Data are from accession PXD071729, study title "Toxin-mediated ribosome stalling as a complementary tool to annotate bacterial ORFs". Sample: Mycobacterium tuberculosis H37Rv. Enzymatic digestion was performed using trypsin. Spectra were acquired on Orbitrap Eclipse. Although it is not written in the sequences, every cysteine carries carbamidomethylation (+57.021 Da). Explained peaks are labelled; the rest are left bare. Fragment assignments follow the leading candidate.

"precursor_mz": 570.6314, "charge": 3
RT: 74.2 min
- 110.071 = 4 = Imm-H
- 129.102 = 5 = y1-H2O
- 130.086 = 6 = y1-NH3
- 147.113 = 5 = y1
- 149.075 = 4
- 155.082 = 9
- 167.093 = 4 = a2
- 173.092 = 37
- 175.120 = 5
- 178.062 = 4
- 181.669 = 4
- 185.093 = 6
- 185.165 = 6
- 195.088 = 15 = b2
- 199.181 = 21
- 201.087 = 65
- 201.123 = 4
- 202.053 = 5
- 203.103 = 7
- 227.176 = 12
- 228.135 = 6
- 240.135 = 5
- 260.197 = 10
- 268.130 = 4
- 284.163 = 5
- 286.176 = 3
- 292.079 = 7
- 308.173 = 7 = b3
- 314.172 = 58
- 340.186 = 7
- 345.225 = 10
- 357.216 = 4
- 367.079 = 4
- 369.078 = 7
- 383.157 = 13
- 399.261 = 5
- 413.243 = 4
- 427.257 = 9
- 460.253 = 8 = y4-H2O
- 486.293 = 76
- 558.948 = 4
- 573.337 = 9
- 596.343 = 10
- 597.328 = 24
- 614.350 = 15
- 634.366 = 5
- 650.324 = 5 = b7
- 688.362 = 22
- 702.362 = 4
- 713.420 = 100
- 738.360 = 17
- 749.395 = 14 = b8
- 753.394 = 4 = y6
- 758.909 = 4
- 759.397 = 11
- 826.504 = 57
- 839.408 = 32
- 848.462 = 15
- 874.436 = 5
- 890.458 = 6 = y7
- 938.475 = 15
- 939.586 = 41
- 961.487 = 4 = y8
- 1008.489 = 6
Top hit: GHLVDGAVAHFQVTMK, good
Modifications: none | Elemental formula: C76H120N22O21S | Bond coverage: 7 of 15 | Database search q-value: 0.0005 | From protein: Conserved protein (Rv1498A, I6XY36) | Protein positions: 47-62 | Taxon: Mycobacterium tuberculosis | Observed mass: 1708.872 Da | Stretches of unproven order: G1-H2, V4-A7, F11-M15